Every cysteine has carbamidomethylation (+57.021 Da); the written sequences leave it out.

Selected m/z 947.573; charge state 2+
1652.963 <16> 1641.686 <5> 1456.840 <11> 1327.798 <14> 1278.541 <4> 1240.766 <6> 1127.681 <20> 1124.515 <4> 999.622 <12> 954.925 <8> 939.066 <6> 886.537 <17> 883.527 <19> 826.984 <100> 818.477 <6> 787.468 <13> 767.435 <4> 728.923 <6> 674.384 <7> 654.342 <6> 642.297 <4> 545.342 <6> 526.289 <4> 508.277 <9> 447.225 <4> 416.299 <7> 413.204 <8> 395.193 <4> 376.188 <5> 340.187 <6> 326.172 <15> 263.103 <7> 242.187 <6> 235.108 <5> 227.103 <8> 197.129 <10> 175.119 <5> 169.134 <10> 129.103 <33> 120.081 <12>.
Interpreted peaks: 416.299 y3 +LRK, 545.342 y4 +E, 674.384 y5 +E, 787.468 y6 +L, 886.537 y7 +V, 999.622 y8 +I, 1127.681 y9 +Q, 1240.766 y10 +I, 1327.798 y11 +S, 1456.840 y12 +E, 728.923 y12 2+, 1652.963 y14 +PV, 826.984 y14 2+, 883.527 y15 2+ +L, 242.187 b2 +KL, 129.103 y1-H2O, 818.477 y14-NH3 2+, 939.066 parent-NH3 2+, 169.134 int. PV-CO, 197.129 int. PV, 326.172 int. PVE, 413.204 int. PVES, 526.289 int. PVESI, 654.342 int. PVESIQ
Candidate peptides:
1) KLPVESIQIVLEELRK [near certain]
Calculated mass: 1893.1299 Da
Explained intensity: 79%
Neutral mass: 1893.131 Da
Order taken from the database: P3-V4, L14-K16

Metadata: organism=Homo sapiens. Proteins were proteolysed with trypsin. Acquired with HCD fragmentation.